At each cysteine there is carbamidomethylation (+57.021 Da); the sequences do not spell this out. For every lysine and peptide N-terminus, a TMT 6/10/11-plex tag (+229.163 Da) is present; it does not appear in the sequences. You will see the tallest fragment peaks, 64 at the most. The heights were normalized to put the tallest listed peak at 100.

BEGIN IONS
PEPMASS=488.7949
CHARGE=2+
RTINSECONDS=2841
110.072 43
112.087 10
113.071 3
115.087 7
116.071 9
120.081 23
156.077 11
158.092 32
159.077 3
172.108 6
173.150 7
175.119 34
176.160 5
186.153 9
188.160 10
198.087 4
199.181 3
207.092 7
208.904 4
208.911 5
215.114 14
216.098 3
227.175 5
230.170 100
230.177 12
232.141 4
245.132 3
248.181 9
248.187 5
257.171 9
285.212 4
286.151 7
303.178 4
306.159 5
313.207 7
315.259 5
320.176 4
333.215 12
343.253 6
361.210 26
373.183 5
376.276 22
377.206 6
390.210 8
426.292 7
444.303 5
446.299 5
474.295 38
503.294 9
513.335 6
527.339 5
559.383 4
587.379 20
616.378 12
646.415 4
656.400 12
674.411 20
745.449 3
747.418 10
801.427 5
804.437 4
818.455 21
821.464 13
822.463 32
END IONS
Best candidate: MLLSAGR [99%]
Modifications: only the fixed ones | Molecular formula: C39[13C]4H78N11[15N]O11S | Mass error: +1.5 ppm | Share of listed intensity explained: 52% | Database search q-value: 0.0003
Matched peaks:
- 230.170: intact tag
- 474.295: b2
- 175.119: y1
- 158.092: y1-17
- 361.210: b1
- 587.379: b3
- 674.411: b4
- 215.114: y2-17
- 656.400: b4-18
- 333.215: a1
- 616.378: y6
- 112.087: immonium R-17
- 503.294: y5
- 390.210: y4
- 286.151: y3-17
- 446.299: a2
- 373.183: y4-17
- 646.415: a4
- 303.178: y3
- 232.141: y2
- 198.087: internal-SAG-18
- 559.383: a3
- 745.449: b5
- 216.098: internal-SAG

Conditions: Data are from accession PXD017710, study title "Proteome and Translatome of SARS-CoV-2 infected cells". Species: Homo sapiens. Sample details: run type: fraction series; material: cells; fraction: 8. The digesting enzyme was trypsin. MS/MS on Q Exactive HF, fragmentation by HCD.